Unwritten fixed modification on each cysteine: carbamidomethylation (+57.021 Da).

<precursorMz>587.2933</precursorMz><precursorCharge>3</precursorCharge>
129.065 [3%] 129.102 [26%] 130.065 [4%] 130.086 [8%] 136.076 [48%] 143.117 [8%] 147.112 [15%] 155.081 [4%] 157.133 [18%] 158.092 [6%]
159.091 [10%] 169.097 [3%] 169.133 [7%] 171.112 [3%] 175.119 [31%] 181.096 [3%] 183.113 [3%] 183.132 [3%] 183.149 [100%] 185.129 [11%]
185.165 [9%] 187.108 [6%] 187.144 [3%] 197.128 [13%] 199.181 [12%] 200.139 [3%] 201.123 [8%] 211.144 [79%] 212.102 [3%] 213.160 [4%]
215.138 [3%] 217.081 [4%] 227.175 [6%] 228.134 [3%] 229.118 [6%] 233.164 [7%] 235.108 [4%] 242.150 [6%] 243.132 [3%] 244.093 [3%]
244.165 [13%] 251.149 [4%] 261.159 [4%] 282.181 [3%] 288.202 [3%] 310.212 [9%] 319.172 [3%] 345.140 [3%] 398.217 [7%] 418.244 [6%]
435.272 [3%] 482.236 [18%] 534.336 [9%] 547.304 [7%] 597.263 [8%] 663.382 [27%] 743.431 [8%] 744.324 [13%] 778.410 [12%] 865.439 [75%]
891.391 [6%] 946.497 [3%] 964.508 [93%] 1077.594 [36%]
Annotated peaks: 175.119 = y1 +R; 319.172 = y3 +SG; 482.236 = y4 +Y; 597.263 = y5 +D; 744.324 = y6 +F; 891.391 = y7 +F; 185.129 = b2 +AL; 158.092 = y1-NH3; 157.133 = a2; 244.165 = a3; 345.140 = int. SEQ; 136.076 = imm(Y)
Ranking:
* ALSEQINIFFDYSGR (confidence 0.99)
Formula: C80H118N20O25; Calculated mass: 1758.8577 Da; Precursor mass error: +0.2 ppm; Share of listed intensity explained: 20%; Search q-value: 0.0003; Protein's organism: Homo sapiens; Measured neutral mass: 1758.858 Da

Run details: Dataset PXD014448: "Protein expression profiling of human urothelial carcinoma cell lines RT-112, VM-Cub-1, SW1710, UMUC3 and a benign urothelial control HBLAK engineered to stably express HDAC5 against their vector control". Biological source: Homo sapiens. The proteins were cleaved with trypsin. Acquisition: HCD on Q Exactive.